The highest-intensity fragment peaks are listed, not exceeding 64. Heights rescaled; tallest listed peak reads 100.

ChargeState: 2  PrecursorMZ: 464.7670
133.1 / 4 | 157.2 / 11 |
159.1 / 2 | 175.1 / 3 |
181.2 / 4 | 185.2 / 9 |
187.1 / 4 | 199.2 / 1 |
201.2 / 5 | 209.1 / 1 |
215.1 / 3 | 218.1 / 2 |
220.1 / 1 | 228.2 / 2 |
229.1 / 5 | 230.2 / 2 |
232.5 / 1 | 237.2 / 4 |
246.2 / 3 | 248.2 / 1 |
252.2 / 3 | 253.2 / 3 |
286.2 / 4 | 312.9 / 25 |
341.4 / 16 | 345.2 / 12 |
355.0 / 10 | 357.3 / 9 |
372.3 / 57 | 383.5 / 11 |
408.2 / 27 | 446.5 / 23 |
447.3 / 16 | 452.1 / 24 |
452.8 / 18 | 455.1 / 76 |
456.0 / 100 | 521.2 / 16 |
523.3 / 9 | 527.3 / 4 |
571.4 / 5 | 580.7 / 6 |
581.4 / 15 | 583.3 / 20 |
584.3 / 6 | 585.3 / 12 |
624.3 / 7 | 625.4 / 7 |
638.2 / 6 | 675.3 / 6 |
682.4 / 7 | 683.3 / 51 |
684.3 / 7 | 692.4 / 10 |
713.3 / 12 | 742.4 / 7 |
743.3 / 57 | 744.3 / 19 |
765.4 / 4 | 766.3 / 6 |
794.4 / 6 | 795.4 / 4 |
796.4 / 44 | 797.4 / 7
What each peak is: 456.0 [precursor-H2O++], 683.3 [y5], 796.4 [y6], 408.2 [y3], 521.2 [b4], 523.3 [y4], 684.3 [y5 M+1], 797.4 [y6 M+1], 229.1 [b2-NH3], 181.2 [y1], 246.2 [b2], 218.1 [a2], 228.2 [b2-H2O]
Peptide: K(+4)LC(cam)DNLR(+6)
Probability: 99%
Other candidates: none
Modifications: a SILAC label on K1, carbamidomethylation on C3 and a heavy SILAC label on R7
Formula: C31[13C]6H63[2H]4N13O12S
Error: -1.2 ppm
Cleavages seen: 5 of 6
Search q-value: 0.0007
Protein: Eukaryotic translation initiation factor 3 subunit A (EIF3A, Q14152)
Neutral mass: 927.519 Da

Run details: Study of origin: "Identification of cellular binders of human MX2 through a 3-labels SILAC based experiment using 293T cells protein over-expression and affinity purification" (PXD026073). Sampled organism(s): Homo sapiens. Recorded for this sample: strain: 293T; material: cell lysate; extract: streptavidin affinity purification. The digestion used trypsin. Instrument for these spectra: LTQ Orbitrap Velos. Fragment m/z values are accurate only to about 0.5.